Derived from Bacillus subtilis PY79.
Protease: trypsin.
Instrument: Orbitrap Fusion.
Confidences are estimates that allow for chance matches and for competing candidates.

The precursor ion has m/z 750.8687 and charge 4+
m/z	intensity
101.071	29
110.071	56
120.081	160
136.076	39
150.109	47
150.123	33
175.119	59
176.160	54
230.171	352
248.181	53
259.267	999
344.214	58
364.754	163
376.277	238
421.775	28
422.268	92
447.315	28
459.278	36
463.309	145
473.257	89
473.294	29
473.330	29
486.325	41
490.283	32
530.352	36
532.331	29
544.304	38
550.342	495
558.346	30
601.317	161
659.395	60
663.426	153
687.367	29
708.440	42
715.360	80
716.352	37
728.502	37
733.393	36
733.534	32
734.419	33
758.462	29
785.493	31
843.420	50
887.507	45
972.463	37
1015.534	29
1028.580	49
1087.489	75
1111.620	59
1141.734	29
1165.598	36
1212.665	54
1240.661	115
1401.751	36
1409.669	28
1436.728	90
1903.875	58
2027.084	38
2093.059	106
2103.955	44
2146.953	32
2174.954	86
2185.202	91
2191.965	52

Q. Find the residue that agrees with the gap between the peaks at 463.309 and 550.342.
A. Peak-to-peak difference 87.033; matches serine (S), residue mass 87.032.

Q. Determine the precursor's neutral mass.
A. Evaluating 4 × (m/z − 1.00728) gives 2999.446 Da.

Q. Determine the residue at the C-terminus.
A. K = lysine.

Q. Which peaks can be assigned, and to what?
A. 376.28 y1 +K[TMT6plex], 463.31 y2 +S, 550.34 y3 +S, 663.43 y4 +I, 344.21 b1 +[TMT6plex]-N, 473.26 b2 +E, 601.32 b3 +Q, 715.36 b4 +N, 843.42 b5 +Q, 972.46 b6 +E, 1087.49 b7 +D, 2103.96 b14, 532.33 y3-H2O, 687.37 a4, 101.07 Q immonium, 120.08 F immonium, 230.17 tag ion

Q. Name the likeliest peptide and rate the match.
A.
* [TMT6plex]-NEQNQEDNNDK[TMT6plex]DSNSFISSK[TMT6plex]: fairly confident